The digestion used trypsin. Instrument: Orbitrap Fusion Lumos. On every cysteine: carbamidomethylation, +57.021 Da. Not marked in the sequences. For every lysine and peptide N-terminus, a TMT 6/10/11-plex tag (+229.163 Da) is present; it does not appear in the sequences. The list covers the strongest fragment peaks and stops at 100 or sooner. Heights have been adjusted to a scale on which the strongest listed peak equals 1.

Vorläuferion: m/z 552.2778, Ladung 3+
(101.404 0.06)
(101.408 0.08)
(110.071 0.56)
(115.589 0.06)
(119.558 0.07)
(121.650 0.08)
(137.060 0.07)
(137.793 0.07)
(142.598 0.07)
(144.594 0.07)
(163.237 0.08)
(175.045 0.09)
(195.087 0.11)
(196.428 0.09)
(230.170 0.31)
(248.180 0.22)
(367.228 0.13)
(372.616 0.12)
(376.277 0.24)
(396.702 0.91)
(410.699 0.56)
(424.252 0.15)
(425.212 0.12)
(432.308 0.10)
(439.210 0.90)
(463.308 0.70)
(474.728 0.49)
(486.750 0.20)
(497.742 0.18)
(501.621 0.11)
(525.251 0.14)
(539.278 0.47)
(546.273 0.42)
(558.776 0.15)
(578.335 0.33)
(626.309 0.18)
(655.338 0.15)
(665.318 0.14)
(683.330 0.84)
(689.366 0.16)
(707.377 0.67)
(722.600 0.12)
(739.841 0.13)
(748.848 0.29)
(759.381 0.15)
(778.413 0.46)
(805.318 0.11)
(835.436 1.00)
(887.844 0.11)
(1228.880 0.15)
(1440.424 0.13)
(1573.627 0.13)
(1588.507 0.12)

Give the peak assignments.
mz,ion
835.436,y6
439.210,b7^2+
683.330,b5
463.308,y2
707.377,y4
410.699,b6^2+
110.071,imm. H
474.728,b8^2+
539.278,b3
778.413,y5
546.273,parent-18^3+
578.335,y3
230.170,whole tag
376.277,y1
486.750,y7^2+
626.309,b4
689.366,y4-18
558.776,y9^2+
655.338,a5
424.252,b2
665.318,b5-18
367.228,b1
195.087,internal GH

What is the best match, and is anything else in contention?
* HGN(deam)SGHGAEDSK [99%]

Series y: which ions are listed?
y1, y2, y3, y4, y5, y6, y7 and y9.